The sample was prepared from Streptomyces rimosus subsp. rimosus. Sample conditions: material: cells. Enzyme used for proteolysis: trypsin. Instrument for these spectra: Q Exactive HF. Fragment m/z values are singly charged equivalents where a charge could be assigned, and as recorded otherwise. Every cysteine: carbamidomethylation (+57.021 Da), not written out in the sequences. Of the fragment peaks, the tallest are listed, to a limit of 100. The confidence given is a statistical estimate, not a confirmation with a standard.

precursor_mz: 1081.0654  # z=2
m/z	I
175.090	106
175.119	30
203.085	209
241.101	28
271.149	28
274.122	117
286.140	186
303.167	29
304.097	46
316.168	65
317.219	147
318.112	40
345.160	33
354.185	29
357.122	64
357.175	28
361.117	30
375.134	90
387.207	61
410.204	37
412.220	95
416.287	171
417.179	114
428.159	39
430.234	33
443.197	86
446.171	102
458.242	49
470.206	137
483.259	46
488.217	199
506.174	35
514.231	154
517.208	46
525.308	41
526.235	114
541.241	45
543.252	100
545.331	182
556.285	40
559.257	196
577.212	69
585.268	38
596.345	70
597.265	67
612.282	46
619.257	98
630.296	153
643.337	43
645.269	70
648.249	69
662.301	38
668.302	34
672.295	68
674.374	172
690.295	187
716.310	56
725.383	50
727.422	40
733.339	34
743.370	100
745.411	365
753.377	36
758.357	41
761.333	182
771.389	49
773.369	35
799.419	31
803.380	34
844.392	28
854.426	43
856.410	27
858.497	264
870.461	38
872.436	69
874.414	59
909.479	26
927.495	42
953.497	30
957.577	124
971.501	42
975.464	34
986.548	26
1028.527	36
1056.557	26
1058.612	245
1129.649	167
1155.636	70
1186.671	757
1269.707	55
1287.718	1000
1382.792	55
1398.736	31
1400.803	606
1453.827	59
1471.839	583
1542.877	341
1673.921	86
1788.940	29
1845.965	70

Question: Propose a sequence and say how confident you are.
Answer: AMLGDMAALTGATVIAEEVGLK, 99%

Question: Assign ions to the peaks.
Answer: 317.219 y3+, 416.287 y4+, 545.331 y5+, 674.374 y6+, 745.411 y7+, 858.497 y8+, 1058.612 y10+, 1129.649 y11+, 1186.671 y12+, 1287.718 y13+, 1400.803 y14+, 1471.839 y15+, 1542.877 y16+, 1673.921 y17+, 1788.940 y18+, 1845.965 y19+, 203.085 b2+, 316.168 b3+, 488.217 b5+, 619.257 b6+, 690.295 b7+, 761.333 b8+, 874.414 b9+, 975.464 b10+, 1269.707 y13-H2O+, 1382.792 y14-H2O+, 1453.827 y15-H2O+, 727.422 y15-H2O++, 470.206 b5-H2O+, 856.410 b9-H2O+, 175.090 a2+, 662.301 a7+, 733.339 a8+, 274.122 MAA internal, 286.140 LGD internal, 304.097 GDM internal, 318.112 DMA internal, 375.134 GDMA internal, 387.207 MAAL internal, 417.179 MLGD internal

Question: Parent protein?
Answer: Chaperonin GroEL (groL2, A0ABY3Z609), residues 287 to 308.

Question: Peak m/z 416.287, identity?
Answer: m/z 416.287 corresponds to y4+, i.e. the last 4 residues (VGLK), charge 1+.

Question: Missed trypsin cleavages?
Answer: No, none.